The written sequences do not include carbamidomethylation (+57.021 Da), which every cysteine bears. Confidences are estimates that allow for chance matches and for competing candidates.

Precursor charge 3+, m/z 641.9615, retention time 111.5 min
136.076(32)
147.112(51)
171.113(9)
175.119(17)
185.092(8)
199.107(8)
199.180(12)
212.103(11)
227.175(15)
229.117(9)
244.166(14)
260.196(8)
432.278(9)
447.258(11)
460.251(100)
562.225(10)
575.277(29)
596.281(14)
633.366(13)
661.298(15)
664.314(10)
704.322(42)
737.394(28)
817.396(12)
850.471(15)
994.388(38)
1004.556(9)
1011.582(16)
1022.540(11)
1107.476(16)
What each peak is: 175.119 y1+ +R | 460.251 y4+ +PTS | 575.277 y5+ +D | 704.322 y6+ +E | 817.396 y7+ +L | 562.225 b5+ | 661.298 b6+ +V | 994.388 b9+ +SMD | 1107.476 b10+ +L | 171.113 PT-CO internal | 199.107 PT internal | 199.180 LL-CO internal | 227.175 LL internal | 229.117 DL internal | 136.076 imm Y
Sequence: SSSYHVSMDLLEDPTSR (prob. 0.99)
Formula: C80H126N22O31S
Calculated mass: 1922.8680 Da
Bonds covered: 8 of 16
Source protein: Sodium channel protein type 2 subunit alpha (Scn2a, B1AWN6)
Location: 686-702
Species: Mus musculus

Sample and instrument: The sample material stems from Mus musculus. Sample details: material: whole brain lysate immunoprecipitate; treatment: anti-Gαo IP, GTPγS; dose: 100 µM nucleotide; extract: gel plug in-gel tryptic digest. Proteins were digested with trypsin. Run on Q Exactive Plus.